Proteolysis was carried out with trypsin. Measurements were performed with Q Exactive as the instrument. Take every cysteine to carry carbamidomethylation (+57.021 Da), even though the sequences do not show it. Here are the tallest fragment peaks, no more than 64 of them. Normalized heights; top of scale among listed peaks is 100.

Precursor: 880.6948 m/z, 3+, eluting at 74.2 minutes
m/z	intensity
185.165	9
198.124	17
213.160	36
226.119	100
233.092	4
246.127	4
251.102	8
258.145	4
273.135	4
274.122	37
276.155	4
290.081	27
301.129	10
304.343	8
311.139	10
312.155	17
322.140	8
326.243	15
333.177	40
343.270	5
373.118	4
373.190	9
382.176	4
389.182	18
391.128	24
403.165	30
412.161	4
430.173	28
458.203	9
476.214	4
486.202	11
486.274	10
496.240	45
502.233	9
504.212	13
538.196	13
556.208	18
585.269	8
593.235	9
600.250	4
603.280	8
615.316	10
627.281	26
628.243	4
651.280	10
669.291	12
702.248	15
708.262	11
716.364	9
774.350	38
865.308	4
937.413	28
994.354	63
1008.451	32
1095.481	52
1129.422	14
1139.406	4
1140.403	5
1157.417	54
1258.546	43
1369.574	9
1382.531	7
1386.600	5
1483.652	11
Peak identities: nothing assigned
Suggested sequence: no reliable match